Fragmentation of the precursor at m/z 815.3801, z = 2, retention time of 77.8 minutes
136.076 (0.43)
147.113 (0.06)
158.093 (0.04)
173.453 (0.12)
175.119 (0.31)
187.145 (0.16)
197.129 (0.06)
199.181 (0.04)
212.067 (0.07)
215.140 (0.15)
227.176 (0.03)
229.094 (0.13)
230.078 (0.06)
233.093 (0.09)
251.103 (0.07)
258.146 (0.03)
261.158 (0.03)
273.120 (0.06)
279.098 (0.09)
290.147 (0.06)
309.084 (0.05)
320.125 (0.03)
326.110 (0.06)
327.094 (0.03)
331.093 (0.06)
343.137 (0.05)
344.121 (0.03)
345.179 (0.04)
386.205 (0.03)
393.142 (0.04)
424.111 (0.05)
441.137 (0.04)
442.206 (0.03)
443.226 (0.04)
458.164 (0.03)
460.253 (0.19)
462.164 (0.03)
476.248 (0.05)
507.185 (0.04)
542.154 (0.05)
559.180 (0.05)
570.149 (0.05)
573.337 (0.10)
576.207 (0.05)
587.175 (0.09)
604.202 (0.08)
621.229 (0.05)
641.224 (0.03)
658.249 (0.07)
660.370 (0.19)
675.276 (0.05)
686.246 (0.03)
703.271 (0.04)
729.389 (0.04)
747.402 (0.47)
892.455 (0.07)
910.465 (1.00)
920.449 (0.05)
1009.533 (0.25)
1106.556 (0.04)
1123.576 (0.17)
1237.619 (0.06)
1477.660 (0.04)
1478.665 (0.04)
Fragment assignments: y1 at 175.119, y2 at 290.147, y4 at 460.253, y5 at 573.337, y6 at 660.370, y7 at 747.402, y8 at 910.465, y9 at 1009.533, y10 at 1123.576, y11 at 1237.619, b2 at 279.098, b3 at 393.142, b4 at 507.185, b5 at 621.229, y1-NH3 at 158.093, y2-NH3 at 273.120, y3-NH3 at 386.205, y4-NH3 at 443.226, y7-H2O at 729.389, y8-H2O at 892.455, y10-NH3 at 1106.556, b5-NH3 at 604.202, b6-NH3 at 703.271, a2 at 251.103, int NN at 229.094, int DN at 230.078, int SLG at 258.146, int NNN at 343.137, int DNN at 344.121, int SSLG at 345.179, int NNNV at 442.206, int DNNN at 458.164, immonium Y at 136.076
Possible identities: {"YDNNNVYSSLGLDR": "99%"}
Monoisotopic mass: 1628.7431 Da
Precursor mass error: +1.6 ppm
Bonds covered: 11 of 13
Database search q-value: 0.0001
Species: Fusobacterium nucleatum
Precursor neutral mass: 1628.746 Da
Order not fixed by the main ion series: Y1-D2, G11-L12

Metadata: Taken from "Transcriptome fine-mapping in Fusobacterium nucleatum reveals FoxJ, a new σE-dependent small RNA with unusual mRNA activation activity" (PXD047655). The sample was obtained from Fusobacterium nucleatum subsp. nucleatum ATCC 23726. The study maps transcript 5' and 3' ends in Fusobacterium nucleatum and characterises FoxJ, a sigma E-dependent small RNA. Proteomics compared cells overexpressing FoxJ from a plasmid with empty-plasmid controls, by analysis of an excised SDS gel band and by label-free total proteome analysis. Sample conditions: strain: ATCC 23726; material: cells; genome: NZ_CP028109.1. Digestion protease: trypsin. Run on Orbitrap Fusion, fragmented with HCD.